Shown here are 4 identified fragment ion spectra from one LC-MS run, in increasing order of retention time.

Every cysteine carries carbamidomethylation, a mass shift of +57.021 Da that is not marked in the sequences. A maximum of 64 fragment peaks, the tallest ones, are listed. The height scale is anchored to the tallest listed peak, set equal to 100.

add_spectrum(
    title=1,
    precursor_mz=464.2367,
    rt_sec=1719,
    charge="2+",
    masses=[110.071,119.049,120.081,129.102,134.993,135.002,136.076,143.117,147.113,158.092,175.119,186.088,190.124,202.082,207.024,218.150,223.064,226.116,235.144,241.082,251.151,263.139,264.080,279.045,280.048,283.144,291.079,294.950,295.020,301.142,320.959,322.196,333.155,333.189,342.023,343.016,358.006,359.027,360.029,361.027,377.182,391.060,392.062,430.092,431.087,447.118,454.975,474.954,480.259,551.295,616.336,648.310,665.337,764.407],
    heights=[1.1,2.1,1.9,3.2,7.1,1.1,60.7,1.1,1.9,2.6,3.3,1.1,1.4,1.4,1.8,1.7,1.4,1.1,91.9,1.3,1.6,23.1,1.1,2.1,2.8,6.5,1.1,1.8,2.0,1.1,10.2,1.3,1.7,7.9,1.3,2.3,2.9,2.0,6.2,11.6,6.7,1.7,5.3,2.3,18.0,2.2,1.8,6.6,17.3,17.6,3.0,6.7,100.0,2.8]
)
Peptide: YVNAFSAR
Confidence: firm, 99%
Assignments: imm F at 120.081, imm Y at 136.076, y1-NH3 at 158.092, y1 at 175.119, int NA at 186.088, a2 at 235.144, b2 at 263.139, int NAF at 333.155, y3 at 333.189, b3 at 377.182, y4 at 480.259, y5 at 551.295, y6-NH3 at 648.310, y6 at 665.337, y7 at 764.407

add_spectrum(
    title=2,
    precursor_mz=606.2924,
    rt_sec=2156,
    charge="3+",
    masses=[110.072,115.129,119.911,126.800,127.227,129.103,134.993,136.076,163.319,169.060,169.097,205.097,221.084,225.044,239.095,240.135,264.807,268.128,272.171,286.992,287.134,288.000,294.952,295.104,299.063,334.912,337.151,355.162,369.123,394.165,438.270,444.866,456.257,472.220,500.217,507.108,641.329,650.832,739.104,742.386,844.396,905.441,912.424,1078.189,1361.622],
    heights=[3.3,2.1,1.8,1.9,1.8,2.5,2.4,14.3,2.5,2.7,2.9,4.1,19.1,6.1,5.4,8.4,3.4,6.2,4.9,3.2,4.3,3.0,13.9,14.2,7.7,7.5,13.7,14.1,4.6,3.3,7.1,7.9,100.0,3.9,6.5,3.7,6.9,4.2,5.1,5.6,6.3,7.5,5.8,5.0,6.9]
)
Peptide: (pyro)-QGVSYSVHAYTGQPSPR
Confidence: firm, 99%
Assignments: imm H at 110.072, imm Y at 136.076, b2 at 169.060, a3 at 240.135, b3 at 268.128, y2 at 272.171, int TGQ at 287.134, b4-H2O at 337.151, b4 at 355.162, y4 at 456.257, b5-H2O at 500.217, y6 at 641.329, y7 at 742.386, y8 at 905.441, b9 at 912.424, b13 at 1361.622

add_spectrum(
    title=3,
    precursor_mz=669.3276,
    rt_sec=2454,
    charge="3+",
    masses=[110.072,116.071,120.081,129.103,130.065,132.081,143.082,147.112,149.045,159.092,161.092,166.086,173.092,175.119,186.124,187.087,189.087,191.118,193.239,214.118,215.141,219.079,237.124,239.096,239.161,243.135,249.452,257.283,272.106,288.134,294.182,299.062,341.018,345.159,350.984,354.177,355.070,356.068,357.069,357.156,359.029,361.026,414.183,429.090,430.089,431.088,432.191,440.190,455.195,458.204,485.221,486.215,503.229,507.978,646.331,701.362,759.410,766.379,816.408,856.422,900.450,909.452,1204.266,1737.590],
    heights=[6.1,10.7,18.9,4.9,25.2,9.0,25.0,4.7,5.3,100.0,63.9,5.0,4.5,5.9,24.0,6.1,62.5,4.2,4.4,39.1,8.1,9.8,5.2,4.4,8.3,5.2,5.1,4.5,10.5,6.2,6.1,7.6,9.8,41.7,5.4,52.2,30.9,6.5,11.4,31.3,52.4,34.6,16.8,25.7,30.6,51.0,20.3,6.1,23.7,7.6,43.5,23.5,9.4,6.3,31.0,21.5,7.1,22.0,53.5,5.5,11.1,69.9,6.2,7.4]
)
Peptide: TSWTEEEDRIIYQAHK
Confidence: good, 90%
Assignments: imm H at 110.072, y1-H2O at 129.103, y1 at 147.112, imm W at 159.092, a2 at 161.092, b2 at 189.087, b3-H2O at 357.156, b4-H2O at 458.204, y5 at 646.331, y11++ at 701.362, y6 at 759.410, y13++ at 816.408, y14-H2O++ at 900.450, y14++ at 909.452

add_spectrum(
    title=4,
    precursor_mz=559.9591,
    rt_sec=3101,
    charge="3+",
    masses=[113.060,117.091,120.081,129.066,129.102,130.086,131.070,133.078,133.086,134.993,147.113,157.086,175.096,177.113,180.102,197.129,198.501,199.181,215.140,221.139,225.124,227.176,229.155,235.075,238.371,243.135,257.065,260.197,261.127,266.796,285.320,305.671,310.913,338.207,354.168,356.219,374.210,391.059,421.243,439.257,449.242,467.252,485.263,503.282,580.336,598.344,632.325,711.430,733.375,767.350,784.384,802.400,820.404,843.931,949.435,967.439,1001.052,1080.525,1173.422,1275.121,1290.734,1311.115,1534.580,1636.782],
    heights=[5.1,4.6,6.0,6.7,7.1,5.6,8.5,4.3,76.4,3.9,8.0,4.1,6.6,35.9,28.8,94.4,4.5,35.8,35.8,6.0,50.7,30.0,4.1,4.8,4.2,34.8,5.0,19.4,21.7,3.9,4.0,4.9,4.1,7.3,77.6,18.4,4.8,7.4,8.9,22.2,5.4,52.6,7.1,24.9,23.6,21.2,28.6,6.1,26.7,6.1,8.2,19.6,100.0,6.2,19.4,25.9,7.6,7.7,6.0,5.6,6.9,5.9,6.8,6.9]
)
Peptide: ELELLLM(ox)STENELK
Confidence: firm, 99%
Assignments: y1-H2O at 129.102, y1-NH3 at 130.086, y1 at 147.113, int LL-CO at 199.181, a2 at 215.140, b2-H2O at 225.124, int LL at 227.176, int M(ox)S at 235.075, b2 at 243.135, y2 at 260.197, int LM(ox) at 261.127, int LEL-H2O at 338.207, b3-H2O at 354.168, int LEL at 356.219, int LLM(ox) at 374.210, b4-H2O at 467.252, b4 at 485.263, y4 at 503.282, b5-H2O at 580.336, b5 at 598.344, y5 at 632.325, b6 at 711.430, y6 at 733.375, y7-H2O at 802.400, y7 at 820.404, y8-H2O at 949.435, y8 at 967.439, y9 at 1080.525

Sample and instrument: This sample is of Homo sapiens origin. Protease: trypsin. The spectra were recorded with HCD fragmentation.